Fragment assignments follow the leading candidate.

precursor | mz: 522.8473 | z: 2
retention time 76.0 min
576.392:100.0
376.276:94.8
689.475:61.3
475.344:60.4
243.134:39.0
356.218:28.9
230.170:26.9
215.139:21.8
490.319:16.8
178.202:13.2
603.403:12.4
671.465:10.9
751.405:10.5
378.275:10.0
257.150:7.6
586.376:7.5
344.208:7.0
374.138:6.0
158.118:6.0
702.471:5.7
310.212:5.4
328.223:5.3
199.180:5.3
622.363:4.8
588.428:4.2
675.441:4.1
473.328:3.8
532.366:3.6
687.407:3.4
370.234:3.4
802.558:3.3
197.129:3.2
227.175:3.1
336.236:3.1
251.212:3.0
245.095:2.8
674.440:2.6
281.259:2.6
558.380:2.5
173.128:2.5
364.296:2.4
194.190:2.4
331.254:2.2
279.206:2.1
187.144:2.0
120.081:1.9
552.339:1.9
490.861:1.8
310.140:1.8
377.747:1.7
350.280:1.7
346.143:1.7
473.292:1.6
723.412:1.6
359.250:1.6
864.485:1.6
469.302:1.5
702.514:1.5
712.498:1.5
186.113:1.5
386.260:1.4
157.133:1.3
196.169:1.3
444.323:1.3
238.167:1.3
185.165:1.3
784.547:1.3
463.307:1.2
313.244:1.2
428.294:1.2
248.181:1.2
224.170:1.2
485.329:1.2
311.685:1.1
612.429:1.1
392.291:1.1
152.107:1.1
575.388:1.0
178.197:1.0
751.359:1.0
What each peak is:
mz,ion
199.180,a(2)
227.175,b(2)
230.170,tag ion
310.212,b(3)-H2O
328.223,b(3)
359.250,y(1)-NH3
376.276,y(1)
475.344,y(2)
552.339,b(5)-H2O
586.376,y(3)-H2O
Assignment: ILTIEVK(tmt)
Estimated probability: 45%
Alternatives: LLTLEVK(tmt) (45%)
The I/L forms fit the peaks equally well.
Measured neutral mass: 1043.680 Da

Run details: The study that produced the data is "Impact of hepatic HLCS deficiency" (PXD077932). The origin of the sample is Mus musculus. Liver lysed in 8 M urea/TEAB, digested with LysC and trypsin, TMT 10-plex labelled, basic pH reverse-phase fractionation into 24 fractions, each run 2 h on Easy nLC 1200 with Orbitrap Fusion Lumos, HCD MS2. Sample conditions: run type: fraction series; material: liver; genotype: Hlcs floxed; time: 24 h fasted; tmt mix: eGFP-injected control and iCre-injected Hlcs liver knockout; fraction: 12. The protein sample was treated with trypsin for digestion. Data were collected with HCD fragmentation on Orbitrap Fusion Lumos.